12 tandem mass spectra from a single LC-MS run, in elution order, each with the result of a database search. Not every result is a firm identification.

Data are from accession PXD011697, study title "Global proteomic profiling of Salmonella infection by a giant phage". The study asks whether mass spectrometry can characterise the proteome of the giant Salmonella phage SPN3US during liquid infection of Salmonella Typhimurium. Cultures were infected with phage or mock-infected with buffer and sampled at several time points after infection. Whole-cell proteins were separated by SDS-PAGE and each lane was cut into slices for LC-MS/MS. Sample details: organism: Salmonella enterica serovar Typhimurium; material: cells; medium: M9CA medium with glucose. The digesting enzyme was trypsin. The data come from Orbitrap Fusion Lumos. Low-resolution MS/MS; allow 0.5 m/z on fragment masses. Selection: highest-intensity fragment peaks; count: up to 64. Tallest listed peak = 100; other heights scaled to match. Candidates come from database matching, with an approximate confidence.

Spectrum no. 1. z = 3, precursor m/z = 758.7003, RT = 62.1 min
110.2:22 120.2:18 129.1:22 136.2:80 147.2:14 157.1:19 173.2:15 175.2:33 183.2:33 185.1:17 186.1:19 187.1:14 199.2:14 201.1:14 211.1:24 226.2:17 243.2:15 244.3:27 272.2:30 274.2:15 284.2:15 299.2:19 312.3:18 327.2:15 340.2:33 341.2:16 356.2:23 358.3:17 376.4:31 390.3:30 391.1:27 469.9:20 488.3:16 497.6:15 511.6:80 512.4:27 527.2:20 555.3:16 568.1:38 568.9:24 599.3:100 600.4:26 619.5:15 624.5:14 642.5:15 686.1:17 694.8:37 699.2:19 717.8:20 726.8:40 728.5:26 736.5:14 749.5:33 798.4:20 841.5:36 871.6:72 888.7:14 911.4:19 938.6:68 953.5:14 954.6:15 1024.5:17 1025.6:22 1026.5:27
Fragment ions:
  147.2 y1 +K
  244.3 y2 +P
  358.3 y3 +N
  599.3 y6 +PGS
  728.5 y7 +E
  841.5 y8 +L
  938.6 y9 +P
  469.9 y9++
  186.1 b2 +GQ
  175.2 b3++ +Y
  798.4 b7
  1026.5 b9 +ID
  226.2 y2-H2O
  340.2 y3-H2O
  136.2 Y immonium
Putative IDs:
* GQYGH(+57.02)VVIDM(+15.99)YPLEPGSNPK | tentative, 60%
* (+57.02)-GQYGHVVIDM(+15.99)YPLEPGSNPK | doubtful, 10%

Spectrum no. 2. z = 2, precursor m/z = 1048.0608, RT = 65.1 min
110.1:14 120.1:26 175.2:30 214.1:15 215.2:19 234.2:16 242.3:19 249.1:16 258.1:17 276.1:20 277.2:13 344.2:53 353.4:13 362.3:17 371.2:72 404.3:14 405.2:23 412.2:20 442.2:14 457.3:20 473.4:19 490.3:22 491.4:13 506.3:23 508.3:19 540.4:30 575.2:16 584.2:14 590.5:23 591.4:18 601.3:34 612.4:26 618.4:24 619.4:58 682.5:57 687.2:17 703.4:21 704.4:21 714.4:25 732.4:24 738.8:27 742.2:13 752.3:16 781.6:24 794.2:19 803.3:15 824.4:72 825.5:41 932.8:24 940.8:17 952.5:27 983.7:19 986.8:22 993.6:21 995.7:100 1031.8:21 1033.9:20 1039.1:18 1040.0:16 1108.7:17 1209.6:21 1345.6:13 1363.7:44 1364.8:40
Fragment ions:
  234.2 y2 +SK
  371.2 y3 +H
  612.4 y5 +QL
  824.4 y7 +PD
  952.5 y8 +K
  1108.7 y10 +GV
  1209.6 y11 +T
  1363.7 y13 +PG
  682.5 y13++
  215.2 b2 +LT
  362.3 b3 +F
  490.3 b4 +Q
  619.4 b5 +Q(+0.98)
  732.4 b6 +L
  344.2 b3-H2O
  601.3 b5-H2O
  714.4 b6-H2O
  704.4 a6
  1039.1 precursor-H2O++
  110.1 H immonium
  120.1 F immonium
  825.5 y7 iso1
  1364.8 y13 iso1
Putative IDs:
* LTFQQ(+0.98)LPGTGVKPDQLHSK | leaning, 70%
* LTFQ(+0.98)QLPGTGVKPDQLHSK | doubtful, 25%

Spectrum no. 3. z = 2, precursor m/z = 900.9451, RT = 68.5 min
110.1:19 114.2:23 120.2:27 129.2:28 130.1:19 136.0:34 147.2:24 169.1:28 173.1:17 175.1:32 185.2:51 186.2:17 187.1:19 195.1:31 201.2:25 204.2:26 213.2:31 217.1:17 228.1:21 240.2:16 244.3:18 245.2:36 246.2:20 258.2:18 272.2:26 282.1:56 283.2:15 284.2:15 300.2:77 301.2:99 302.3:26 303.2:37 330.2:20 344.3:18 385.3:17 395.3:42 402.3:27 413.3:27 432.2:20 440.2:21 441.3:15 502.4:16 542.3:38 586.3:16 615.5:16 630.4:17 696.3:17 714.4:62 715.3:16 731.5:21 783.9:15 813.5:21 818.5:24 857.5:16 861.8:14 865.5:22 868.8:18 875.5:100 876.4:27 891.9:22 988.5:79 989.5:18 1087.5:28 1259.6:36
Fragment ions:
  175.1 y1 +R
  303.2 y3 +GA
  440.2 y4 +H
  818.5 y7 +SYQ
  875.5 y8 +G
  988.5 y9 +L
  1087.5 y10 +V
  1259.6 y12 +GD
  630.4 y12++
  213.2 b2 +(+42.01)-VA
  300.2 b3 +S
  413.3 b4 +I
  542.3 b5 +E
  714.4 b7 +GD
  813.5 b8 +V
  228.1 y2-H2O
  857.5 y8-H2O
  195.1 b2-H2O
  282.1 b3-H2O
  395.3 b4-H2O
  696.3 b7-H2O
  114.2 a1
  185.2 a2
  272.2 a3
  385.3 a4
  891.9 precursor-H2O++
  110.1 H immonium
  136.0 Y immonium
  715.3 b7 iso1
  876.4 y8 iso1
  989.5 y9 iso1
Putative IDs:
* (+42.01)-VASIEGDVLGSYQHGAR | tentative, 45%
* (+42.01)-VASLEGDVLGSYQHGAR | tentative, 45%

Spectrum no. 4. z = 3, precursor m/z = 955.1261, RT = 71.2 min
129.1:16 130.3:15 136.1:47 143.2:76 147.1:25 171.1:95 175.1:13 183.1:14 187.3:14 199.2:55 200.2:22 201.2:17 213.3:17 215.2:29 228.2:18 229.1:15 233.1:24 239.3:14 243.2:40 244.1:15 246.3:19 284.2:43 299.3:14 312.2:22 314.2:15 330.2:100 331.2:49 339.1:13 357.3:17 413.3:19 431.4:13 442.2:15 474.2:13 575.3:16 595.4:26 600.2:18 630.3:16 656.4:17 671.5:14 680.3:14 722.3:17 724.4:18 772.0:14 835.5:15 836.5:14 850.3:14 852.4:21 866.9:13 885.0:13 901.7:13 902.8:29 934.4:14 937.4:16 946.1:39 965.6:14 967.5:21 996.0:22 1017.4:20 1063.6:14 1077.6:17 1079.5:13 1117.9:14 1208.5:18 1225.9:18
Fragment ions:
  147.1 y1 +K
  246.3 y2 +V
  595.4 y5 +GM(+31.99)E
  724.4 y6 +E
  852.4 y7 +Q
  965.6 y8 +L
  1079.5 y9 +N
  1208.5 y10 +E
  1017.4 y17++
  1117.9 y19++ +NS
  171.1 b2 +AV
  284.2 b3 +I
  413.3 b4 +E
  772.0 b14++
  129.1 y1-H2O
  228.2 y2-H2O
  357.3 y3-H2O
  143.2 a2
Putative IDs:
* AVIESENSAERDQLLENLQEGM(+31.99)EVK | fairly confident, 85%
Backbone bonds with an ion: 14 of 24

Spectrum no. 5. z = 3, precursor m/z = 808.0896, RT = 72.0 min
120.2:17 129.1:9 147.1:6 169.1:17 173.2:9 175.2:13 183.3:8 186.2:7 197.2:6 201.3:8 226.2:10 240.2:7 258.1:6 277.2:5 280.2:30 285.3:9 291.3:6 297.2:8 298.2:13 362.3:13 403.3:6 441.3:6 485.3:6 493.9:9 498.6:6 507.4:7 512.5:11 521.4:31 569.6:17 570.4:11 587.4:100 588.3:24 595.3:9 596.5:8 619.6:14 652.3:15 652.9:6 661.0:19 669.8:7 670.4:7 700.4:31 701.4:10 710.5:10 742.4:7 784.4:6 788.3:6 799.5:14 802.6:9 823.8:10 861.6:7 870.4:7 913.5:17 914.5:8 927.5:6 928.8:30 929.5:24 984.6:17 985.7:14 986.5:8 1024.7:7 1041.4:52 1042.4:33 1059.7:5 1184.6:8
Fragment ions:
  147.1 y1 +K
  291.3 y3 +GS
  362.3 y4 +A
  587.4 y6 +PQ
  700.4 y7 +I
  799.5 y8 +V
  913.5 y9 +N
  984.6 y10 +A
  1184.6 y12 +TV
  670.4 b12++
  129.1 y1-H2O
  441.3 b4-H2O
  570.4 b10++ or y6-NH3
  120.2 F immonium
  588.3 y6 iso1
  701.4 y7 iso1
  914.5 y9 iso1
Putative IDs:
* (+43.01)-SQTVHFQGNPVTVANVIPQAGSK | leaning, 75%

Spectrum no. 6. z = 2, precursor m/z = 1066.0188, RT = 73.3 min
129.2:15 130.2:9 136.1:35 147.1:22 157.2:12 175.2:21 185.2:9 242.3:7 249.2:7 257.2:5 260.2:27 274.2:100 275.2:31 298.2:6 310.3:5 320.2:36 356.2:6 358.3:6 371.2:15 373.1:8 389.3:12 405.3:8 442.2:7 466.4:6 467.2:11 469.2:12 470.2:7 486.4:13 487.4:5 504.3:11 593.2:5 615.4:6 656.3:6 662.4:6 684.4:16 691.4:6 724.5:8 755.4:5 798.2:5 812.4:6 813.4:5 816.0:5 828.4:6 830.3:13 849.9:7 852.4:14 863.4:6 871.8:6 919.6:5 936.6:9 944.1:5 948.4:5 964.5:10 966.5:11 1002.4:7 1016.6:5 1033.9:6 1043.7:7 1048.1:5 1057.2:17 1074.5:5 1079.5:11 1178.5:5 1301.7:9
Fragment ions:
  147.1 y1 +K
  260.2 y2 +L
  389.3 y3 +E
  504.3 y4 +D
  830.3 y7 +PTQ
  724.5 y12++
  849.9 y14++ +ND(+21.98)
  1016.6 y17++ +GYI
  157.2 b2 +VG
  320.2 b3 +Y
  684.4 b6 +IND(+21.98)
  1074.5 b9 +QYV
  1301.7 b11 +LN
  242.3 y2-H2O
  371.2 y3-H2O
  405.3 a4
  656.3 a6
  129.2 a2 or y1-H2O
  1057.2 precursor-H2O++
  136.1 Y immonium
Putative IDs:
* VGYINDQYVLNPTQDELK with a sodium ion in place of a proton (+21.982 Da); the site is not settled | fairly confident, 90%

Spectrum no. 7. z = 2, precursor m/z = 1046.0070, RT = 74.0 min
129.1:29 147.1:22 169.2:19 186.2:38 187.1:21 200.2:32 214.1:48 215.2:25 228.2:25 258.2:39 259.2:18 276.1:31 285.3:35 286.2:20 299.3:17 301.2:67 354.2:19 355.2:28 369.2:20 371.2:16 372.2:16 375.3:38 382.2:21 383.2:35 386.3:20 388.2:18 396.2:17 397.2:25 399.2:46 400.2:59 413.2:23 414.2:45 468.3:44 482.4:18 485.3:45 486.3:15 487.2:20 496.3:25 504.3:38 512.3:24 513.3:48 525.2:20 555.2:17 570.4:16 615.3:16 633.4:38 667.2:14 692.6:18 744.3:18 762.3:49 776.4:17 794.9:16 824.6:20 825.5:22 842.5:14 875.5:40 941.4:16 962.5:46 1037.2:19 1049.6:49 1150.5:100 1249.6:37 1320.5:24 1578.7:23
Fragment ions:
  147.1 y1 +K
  276.1 y2 +E
  375.3 y3 +V
  504.3 y4 +E
  633.4 y5 +E
  762.3 y6 +E
  875.5 y7 +I
  962.5 y8 +S
  1049.6 y9 +S
  1150.5 y10 +T
  1249.6 y11 +V
  1320.5 y12 +A
  1578.7 y15 +GNS
  286.2 b3 +VN(+0.98)A
  400.2 b4 +N
  513.3 b5 +I
  570.4 b6 +G
  842.5 b9 +NSA
  941.4 b10 +V
  129.1 y1-H2O
  487.2 y4-NH3
  615.3 y5-H2O
  744.3 y6-H2O
  382.2 b4-H2O
  383.2 b4-NH3
  496.3 b5-NH3
  667.2 b7-NH3
  825.5 b9-NH3
  258.2 a3
  372.2 a4
  485.3 a5
  1037.2 precursor-H2O++
Putative IDs:
* VN(+0.98)ANIGNSAVTSSIEEEVEK | tentative, 60%
* VNAN(+0.98)IGNSAVTSSIEEEVEK | doubtful, 30%

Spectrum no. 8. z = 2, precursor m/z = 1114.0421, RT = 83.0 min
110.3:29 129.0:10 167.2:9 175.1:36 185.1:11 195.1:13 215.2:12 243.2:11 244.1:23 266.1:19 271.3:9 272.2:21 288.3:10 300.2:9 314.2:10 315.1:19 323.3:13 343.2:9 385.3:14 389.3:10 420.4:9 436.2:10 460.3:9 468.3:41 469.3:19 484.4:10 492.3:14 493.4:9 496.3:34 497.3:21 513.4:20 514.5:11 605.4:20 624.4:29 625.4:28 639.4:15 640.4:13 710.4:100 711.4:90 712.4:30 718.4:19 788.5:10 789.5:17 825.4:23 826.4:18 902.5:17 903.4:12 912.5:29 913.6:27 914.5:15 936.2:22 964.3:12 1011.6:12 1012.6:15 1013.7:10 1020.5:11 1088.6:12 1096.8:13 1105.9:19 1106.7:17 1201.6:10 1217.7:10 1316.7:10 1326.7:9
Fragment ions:
  175.1 y1 +R
  288.3 y2 +L
  492.3 y4 +GF
  639.4 y5 +F
  710.4 y6 +A
  825.4 y7 +N(+0.98)
  912.5 y8 +S
  1011.6 y9 +V
  496.3 b5
  624.4 b6 +Q
  902.5 b8 +YD
  468.3 a5
  903.4 b8 iso1
Putative IDs:
* STLGHQYDNSLVSN(+0.98)AFGFLR | fairly confident, 95%
Backbone bonds with an ion: 11 of 19

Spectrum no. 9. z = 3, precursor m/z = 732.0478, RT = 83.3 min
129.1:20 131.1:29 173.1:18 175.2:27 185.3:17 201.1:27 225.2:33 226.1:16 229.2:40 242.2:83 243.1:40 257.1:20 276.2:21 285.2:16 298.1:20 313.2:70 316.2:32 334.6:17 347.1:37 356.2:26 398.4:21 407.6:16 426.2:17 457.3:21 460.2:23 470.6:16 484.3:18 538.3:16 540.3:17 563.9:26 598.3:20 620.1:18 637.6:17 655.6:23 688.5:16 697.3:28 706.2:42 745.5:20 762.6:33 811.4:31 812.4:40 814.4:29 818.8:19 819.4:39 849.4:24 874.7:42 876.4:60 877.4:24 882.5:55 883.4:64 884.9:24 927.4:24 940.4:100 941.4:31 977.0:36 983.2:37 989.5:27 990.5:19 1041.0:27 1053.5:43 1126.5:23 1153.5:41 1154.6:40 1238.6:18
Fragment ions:
  175.2 y1 +R
  276.2 y2 +T
  347.1 y3 +A
  484.3 y4 +H
  598.3 y5 +N
  697.3 y6 +V
  812.4 y7 +D
  883.4 y8 +A
  940.4 y9 +G
  1053.5 y10 +I
  1238.6 y12 +GQ
  620.1 y12++
  655.6 y13++ +A
  849.4 y16++ +GW(+31.99)I
  884.9 y17++ +A
  977.0 y19++ +AL
  1041.0 y20++ +Q
  242.2 b2 +IQ
  313.2 b3 +A
  426.2 b4 +L
  285.2 a3
Putative IDs:
* IQALAGW(+31.99)IAGQIGADVNHATR | fairly confident, 85%
Backbone bonds with an ion: 17 of 20

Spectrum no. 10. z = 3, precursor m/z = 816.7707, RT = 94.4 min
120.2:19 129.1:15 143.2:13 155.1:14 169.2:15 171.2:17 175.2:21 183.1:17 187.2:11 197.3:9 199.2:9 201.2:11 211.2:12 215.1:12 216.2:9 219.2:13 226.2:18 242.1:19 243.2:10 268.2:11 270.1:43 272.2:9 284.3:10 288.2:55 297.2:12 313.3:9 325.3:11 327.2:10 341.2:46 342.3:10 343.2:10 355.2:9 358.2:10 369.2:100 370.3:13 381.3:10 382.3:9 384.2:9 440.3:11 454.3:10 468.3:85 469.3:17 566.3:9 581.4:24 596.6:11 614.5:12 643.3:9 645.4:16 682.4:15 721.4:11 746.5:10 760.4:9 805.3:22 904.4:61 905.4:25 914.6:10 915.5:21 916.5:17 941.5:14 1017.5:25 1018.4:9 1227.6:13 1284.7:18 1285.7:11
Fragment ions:
  175.2 y1 +R
  288.2 y2 +I
  645.4 y5 +ELD
  760.4 y6 +D
  904.4 y8 +SG
  1017.5 y9 +L
  1227.6 y11 +PL
  614.5 y11++
  1284.7 y12 +G
  805.3 y16++
  155.1 b2 +(+26.02)-AG
  270.1 b3 +D
  369.2 b4 +V
  468.3 b5 +V
  581.4 b6 +L
  682.4 b7 +T
  242.1 a3
  341.2 a4
  440.3 a5
  370.3 b4 iso1
  469.3 b5 iso1
  905.4 y8 iso1
  1018.4 y9 iso1
  1285.7 y12 iso1
Putative IDs:
* (+26.02)-AGDVVLTGTPAGVGPLLSGDELDIR | fairly confident, 90%
Backbone bonds with an ion: 15 of 24

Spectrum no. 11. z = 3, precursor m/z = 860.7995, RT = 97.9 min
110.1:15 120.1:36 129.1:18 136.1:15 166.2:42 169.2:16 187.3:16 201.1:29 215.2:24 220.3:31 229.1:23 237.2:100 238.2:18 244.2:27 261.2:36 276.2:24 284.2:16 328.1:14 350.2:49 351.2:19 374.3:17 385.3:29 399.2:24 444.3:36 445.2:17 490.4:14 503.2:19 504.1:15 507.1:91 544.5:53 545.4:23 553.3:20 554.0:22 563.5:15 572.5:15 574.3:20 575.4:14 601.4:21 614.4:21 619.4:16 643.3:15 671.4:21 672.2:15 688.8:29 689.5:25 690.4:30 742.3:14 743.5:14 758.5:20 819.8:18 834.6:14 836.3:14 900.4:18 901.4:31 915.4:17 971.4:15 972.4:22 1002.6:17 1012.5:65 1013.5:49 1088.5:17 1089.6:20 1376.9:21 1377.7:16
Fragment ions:
  261.2 y2 +NK
  374.3 y3 +L
  503.2 y4 +E
  574.3 y5 +A
  758.5 y7 +AL
  444.3 y8++ +E
  1376.9 y12
  688.8 y12++
  1002.6 y17++
  237.2 b2 +VH
  350.2 b3 +I
  690.4 b6 +INL
  553.3 b9++ +EK(+57.02)T
  129.1 y1-H2O
  244.2 y2-NH3
  1088.5 b9-NH3
  110.1 H immonium
  120.1 F immonium
  1377.7 y12 iso1
Putative IDs:
* VHIINLEK(+57.02)TVPMFNEALAELNK | leaning, 75%

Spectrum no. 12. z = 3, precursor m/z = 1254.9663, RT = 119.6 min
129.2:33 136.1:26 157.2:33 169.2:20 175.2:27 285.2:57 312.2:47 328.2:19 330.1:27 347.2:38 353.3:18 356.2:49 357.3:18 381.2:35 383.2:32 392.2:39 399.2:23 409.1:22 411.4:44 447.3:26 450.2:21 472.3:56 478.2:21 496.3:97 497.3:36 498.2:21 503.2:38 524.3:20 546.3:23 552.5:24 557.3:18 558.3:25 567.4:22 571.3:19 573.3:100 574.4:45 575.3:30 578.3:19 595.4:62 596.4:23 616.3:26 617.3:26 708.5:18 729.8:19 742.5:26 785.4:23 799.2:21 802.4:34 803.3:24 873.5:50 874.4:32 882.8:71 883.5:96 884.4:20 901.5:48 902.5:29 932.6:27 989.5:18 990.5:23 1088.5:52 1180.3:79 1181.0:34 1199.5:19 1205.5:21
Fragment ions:
  175.2 y1 +R
  472.3 y4 +PAE
  573.3 y5 +T
  873.5 y8 +GKD
  989.5 y19++
  157.2 b2 +GV
  285.2 b3 +Q
  356.2 b4 +A
  503.2 b5 +M(+15.99)
  616.3 b6 +L
  802.4 b8 +DA
  901.5 b9 +V
  785.4 b8-NH3
  883.5 b9-H2O
  129.2 a2
  328.2 a4
  136.1 Y immonium
  574.4 y5 iso1
  874.4 y8 iso1
  884.4 b9-H2O iso1
  902.5 b9 iso1
Putative IDs:
* GVQAM(+15.99)LDAVIDYLPSPVDVPAINGILDD(-18.01)GKDTPAER | doubtful, 10%
* GVQAM(+15.99)LDAVIDYLPSPVDVPAINGILD(-18.01)DGKDTPAER | doubtful, 10%
* GVQAM(+15.99)LDAVIDYLPSPVD(-18.01)VPAINGILDDGKDTPAER | doubtful, 5%